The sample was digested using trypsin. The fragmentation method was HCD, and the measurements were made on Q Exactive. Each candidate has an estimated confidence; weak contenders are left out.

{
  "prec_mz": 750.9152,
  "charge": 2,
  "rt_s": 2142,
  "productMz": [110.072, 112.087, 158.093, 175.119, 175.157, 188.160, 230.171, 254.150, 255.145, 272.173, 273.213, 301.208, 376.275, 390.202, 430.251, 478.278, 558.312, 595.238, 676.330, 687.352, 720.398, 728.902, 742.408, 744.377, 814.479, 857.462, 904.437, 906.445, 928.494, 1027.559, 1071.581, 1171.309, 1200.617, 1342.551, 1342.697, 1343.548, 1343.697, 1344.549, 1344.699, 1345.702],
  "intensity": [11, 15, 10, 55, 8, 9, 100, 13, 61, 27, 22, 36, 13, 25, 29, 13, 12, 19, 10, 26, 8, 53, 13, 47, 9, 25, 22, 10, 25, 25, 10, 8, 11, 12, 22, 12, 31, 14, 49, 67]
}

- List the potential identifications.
  (+229.16)-AEQEGIAVTTPR - very high

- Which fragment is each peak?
  175.119  y1
272.173  y2
814.479  y8
1071.581  y10
1200.617  y11
301.208  b1
430.251  b2
558.312  b3
687.352  b4
744.377  b5
857.462  b6
928.494  b7
1027.559  b8
158.093  y1-17
255.145  y2-17
273.213  a1
742.408  p-17^2+
112.087  Imm-R-17
230.171  tag ion